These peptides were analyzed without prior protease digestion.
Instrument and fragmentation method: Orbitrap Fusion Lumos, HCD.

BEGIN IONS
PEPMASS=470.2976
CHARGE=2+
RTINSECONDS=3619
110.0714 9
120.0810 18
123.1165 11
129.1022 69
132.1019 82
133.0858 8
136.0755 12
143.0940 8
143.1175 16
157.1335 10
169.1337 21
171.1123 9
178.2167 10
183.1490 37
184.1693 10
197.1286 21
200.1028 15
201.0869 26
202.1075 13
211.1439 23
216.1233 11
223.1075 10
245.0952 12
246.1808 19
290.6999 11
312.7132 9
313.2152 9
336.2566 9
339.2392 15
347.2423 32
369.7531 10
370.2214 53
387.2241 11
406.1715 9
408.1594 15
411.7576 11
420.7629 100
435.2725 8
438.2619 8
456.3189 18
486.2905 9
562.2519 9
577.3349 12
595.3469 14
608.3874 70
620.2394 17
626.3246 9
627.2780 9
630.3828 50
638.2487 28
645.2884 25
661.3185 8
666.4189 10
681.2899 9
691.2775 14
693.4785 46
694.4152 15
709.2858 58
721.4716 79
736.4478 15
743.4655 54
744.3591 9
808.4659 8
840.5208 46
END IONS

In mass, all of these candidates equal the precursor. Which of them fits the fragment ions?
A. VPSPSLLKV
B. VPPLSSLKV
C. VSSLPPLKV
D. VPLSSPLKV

VPLSSPLKV, choice D.

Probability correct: 0.99
Peak labels: 420.7629: y8++; 743.4655: y7; 630.3828: y6; 840.5208: y8; 169.1337: a2; 197.1286: b2; 246.1808: y2; 456.3189: y4; 694.4152: b7; 339.2392: int PLK; 595.3469: int PLSSPL; 411.7576: b8++; 666.4189: a7